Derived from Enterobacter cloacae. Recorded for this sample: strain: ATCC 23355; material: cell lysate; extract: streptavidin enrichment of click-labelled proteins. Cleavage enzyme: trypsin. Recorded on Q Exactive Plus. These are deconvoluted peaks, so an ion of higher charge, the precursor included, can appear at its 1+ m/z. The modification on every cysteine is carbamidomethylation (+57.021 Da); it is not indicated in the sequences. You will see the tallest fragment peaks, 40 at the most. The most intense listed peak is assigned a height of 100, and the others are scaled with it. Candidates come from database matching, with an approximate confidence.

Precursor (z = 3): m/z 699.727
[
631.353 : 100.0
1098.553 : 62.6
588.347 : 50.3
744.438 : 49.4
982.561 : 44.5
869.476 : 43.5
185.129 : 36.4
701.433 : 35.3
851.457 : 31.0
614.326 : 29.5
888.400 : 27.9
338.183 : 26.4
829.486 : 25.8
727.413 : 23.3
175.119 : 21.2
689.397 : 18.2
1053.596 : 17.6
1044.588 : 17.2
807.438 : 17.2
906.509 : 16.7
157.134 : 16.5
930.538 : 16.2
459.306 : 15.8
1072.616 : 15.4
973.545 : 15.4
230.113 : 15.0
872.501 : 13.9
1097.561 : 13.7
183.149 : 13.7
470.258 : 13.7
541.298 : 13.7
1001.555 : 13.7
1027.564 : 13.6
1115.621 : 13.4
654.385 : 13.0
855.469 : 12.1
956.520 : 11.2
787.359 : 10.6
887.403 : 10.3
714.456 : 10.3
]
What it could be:
1. LAVGEALTNIAATQIGDIK[Carbamyl]R (confidence 90%)
Modified residues: carbamylation on K19
Elemental formula: C90H157N27O30
Cleavages seen: 13 of 19
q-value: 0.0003
Measured neutral mass: 2096.159 Da
Order not shown by the fragments: L1-A2, V3-E5, T8-N9, G16-D17, I18-K19
Peak labels:
* 157.134 = a_2
* 175.119 = y_1
* 185.129 = b_2
* 230.113 = internal TQ
* 459.306 = y_3
* 470.258 = b_5
* 541.298 = b_6
* 614.326 = y_5-NH3
* 631.353 = y_5
* 654.385 = b_7
* 727.413 = y_6-NH3
* 744.438 = y_6
* 851.457 = b_9-H2O
* 855.469 = y_7-NH3
* 869.476 = b_9
* 872.501 = y_7
* 956.520 = y_8-NH3
* 973.545 = y_8
* 982.561 = b_10
* 1027.564 = y_9-NH3
* 1044.588 = y_9
* 1053.596 = b_11
* 1115.621 = y_10